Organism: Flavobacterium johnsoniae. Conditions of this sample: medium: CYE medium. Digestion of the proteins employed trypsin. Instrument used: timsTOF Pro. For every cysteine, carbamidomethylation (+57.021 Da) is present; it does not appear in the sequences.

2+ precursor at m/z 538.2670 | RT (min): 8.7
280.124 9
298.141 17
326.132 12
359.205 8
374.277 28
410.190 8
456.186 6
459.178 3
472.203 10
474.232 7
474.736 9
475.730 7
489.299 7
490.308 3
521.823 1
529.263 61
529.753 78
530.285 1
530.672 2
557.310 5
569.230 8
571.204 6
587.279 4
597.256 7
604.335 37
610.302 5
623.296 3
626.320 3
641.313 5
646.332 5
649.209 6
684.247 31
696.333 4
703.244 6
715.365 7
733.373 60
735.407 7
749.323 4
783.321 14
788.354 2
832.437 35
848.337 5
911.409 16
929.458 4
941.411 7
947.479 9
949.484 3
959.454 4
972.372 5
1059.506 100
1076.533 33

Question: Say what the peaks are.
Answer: 529.753 = p-NH3²⁺, 529.263 = p-H2O²⁺, 733.373 = y6, 604.335 = y5, 832.437 = y7, 684.247 = b6-H2O, 374.277 = y3, 911.409 = b8-H2O, 783.321 = b7-H2O, 326.132 = b3-NH3, 472.203 = b4, 947.479 = y8, 569.230 = b5-H2O, 489.299 = y4, 474.232 = y8²⁺, 715.365 = y6-H2O, 929.458 = y8-H2O

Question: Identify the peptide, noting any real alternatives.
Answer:
* QDVEDDVKK, 0.99

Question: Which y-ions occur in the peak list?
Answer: y3, y4, y5, y6, y7 and y8.

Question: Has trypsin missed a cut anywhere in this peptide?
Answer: It contains 1, located after K8.

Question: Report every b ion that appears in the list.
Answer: b4.